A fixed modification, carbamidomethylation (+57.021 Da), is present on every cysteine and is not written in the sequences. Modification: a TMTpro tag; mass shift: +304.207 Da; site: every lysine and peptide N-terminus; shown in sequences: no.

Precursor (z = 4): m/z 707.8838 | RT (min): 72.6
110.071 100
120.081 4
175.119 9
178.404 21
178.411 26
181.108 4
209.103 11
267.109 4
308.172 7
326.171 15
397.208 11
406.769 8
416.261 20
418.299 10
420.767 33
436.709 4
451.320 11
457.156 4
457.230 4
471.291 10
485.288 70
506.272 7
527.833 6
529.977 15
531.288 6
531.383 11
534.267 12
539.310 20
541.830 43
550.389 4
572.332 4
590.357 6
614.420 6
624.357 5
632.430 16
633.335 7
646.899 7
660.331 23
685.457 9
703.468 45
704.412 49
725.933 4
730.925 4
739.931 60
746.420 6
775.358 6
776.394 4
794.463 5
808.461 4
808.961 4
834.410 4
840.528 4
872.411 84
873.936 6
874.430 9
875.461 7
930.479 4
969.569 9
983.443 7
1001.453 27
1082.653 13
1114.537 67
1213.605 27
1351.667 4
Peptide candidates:
1. LLTAHELPLDAHVLEPDEDLQR, probability 99%
Modifications: only the fixed ones
Elemental formula: C119[13C]7H203N31[15N]2O40
Monoisotopic mass: 2827.5041 Da
Explained intensity: 85%
Bonds covered: 20 of 21
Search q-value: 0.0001
Protein match: Splicing factor Cactin (CACTIN, Q8WUQ7)
Position in protein: 563-584
Organism: Homo sapiens
Measured neutral mass: 2827.506 Da
Order not shown by the fragments: L20-Q21
Interpreted peaks: 175.119 is y_1 | 416.261 is y_3 | 531.288 is y_4 | 660.331 is y_5 | 775.358 is y_6 | 872.411 is y_7 | 436.709 is y_7(2+) | 1001.453 is y_8 | 1114.537 is y_9 | 1213.605 is y_10 | 873.936 is y_15(2+) | 930.479 is y_16(2+) | 418.299 is b_1 | 531.383 is b_2 | 632.430 is b_3 | 703.468 is b_4 | 840.528 is b_5 | 420.767 is b_5(2+) | 969.569 is b_6 | 485.288 is b_6(2+) | 1082.653 is b_7 | 541.830 is b_7(2+) | 590.357 is b_8(2+) | 646.899 is b_9(2+) | 704.412 is b_10(2+) | 739.931 is b_11(2+) | 808.461 is b_12(2+) | 539.310 is b_12(3+) | 572.332 is b_13(3+) | 983.443 is y_8-H2O | 614.420 is b_3-H2O | 685.457 is b_4-H2O | 730.925 is b_11-H2O(2+) | 181.108 is int(AH-CO) | 209.103 is int(AH) | 267.109 is int(HE) | 308.172 is int(AHV) | 326.171 is int(PLD) | 397.208 is int(PLDA) | 457.156 is int(PDED) | 534.267 is int(PLDAH) | 633.335 is int(PLDAHV) | 110.071 is H immonium | 808.961 is b_12(2+) isotope | 874.430 is y_15(2+) isotope

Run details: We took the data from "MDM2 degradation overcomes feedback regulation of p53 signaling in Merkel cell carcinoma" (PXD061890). Sample from Homo sapiens. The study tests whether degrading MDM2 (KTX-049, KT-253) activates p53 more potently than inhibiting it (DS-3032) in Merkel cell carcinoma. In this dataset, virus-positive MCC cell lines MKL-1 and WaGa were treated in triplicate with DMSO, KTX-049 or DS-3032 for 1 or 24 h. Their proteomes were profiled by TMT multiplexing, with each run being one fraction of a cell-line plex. The proteins were cleaved with trypsin. Instrument = Orbitrap Fusion Lumos; fragmentation = HCD.